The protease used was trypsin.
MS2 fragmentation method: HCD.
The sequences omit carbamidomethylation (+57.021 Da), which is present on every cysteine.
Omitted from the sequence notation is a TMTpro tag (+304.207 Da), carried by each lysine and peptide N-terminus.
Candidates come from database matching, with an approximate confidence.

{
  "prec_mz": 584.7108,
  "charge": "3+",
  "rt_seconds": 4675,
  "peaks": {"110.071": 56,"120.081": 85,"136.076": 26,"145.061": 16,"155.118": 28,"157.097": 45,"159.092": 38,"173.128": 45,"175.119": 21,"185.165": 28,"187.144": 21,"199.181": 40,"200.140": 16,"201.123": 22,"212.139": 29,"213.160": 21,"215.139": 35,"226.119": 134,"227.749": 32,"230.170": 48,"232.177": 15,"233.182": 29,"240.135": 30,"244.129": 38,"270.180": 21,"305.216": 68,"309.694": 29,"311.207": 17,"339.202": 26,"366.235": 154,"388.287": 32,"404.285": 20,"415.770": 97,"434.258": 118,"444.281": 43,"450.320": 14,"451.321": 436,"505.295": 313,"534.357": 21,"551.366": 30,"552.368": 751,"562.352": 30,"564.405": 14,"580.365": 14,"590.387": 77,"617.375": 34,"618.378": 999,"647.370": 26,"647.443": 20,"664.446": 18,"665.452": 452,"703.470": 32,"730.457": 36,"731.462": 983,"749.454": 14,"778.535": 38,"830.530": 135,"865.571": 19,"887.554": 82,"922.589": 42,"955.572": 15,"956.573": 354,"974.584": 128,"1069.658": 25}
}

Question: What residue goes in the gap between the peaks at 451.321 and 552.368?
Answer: The step is 101.047; threonine (T) has residue mass 101.048 and matches it.

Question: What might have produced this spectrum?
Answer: EAIIVGSIITK
Confidence in the match: 0.99
Lower-ranked matches: none found

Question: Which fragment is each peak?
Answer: 145.061 GS internal | 157.097 VG internal | 173.128 SI-CO internal | 185.165 IV-CO internal | 187.144 IT-CO internal | 201.123 SI internal | 213.160 IV internal | 215.139 IT internal | 226.119 VGS-H2O internal | 244.129 VGS internal | 270.180 IVG internal | 305.216 intact tag | 434.258 b1 | 451.321 y1 | 505.295 b2 | 534.357 y2-H2O | 552.368 y2 | 590.387 a3 | 618.378 b3 | 647.443 y3-H2O | 665.452 y3 | 703.470 a4 | 731.462 b4 | 778.535 y4 | 830.530 b5 | 865.571 y5 | 887.554 b6 | 922.589 y6 | 956.573 b7-H2O | 974.584 b7 | 1069.658 b8-H2O

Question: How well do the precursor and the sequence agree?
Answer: theoretical_mz=584.7091; error=+3.0 ppm.

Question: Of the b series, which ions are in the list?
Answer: b1, b2, b3, b4, b5, b6 and b7.

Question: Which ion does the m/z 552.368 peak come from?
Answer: The annotation at m/z 552.368 is y2, which stands for the last 2 residues (TK), charge 1+.